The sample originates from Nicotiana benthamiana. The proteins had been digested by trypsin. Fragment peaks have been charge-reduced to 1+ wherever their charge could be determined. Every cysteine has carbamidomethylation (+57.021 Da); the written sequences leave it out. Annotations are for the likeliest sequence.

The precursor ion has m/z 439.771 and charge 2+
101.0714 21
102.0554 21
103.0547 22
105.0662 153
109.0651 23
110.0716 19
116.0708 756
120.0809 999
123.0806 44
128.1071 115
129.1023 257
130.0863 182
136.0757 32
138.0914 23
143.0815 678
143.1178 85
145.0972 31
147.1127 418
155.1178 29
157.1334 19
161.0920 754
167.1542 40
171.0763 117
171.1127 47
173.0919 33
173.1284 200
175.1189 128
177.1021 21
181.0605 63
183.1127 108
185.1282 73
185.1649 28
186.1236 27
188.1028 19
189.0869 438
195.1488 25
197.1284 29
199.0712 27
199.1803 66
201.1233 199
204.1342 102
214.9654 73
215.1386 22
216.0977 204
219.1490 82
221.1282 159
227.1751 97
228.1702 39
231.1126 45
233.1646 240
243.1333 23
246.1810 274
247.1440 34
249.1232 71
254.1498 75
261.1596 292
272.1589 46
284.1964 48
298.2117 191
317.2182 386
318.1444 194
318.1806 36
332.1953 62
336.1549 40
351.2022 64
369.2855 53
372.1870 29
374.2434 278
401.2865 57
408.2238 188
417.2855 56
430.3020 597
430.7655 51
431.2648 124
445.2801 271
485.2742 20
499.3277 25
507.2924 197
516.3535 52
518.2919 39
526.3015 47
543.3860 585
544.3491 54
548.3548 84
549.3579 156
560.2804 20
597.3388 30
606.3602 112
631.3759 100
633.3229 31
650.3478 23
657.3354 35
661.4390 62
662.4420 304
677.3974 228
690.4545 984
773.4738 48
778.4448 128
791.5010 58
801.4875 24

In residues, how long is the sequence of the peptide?
Residues: 8.

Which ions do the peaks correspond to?
120.0809,immonium F
129.1023,y(1)-H2O+
130.0863,y(1)-NH3+
143.1178,int AV-CO
147.1127,y(1)+
157.1334,int LA-CO
161.0920,a(2)+
171.0763,b(2)-H2O+
171.1127,int AV
185.1282,int LA
189.0869,b(2)+
199.1803,int LL-CO
221.1282,int TF-CO
227.1751,int LL
228.1702,y(2)-H2O+
231.1126,int TF-H2O
233.1646,int FL-CO
246.1810,y(2)+
249.1232,int TF
261.1596,int FL
284.1964,int LAV
298.2117,int LLA
317.2182,y(3)+
318.1444,b(3)-H2O+
336.1549,b(3)+
374.2434,int FLL
430.3020,y(4)+
430.7655,p-H2O++
445.2801,int FLLA
543.3860,y(5)+
690.4545,y(6)+
791.5010,y(7)+

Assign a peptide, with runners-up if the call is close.
1. STFLLAVK [0.99]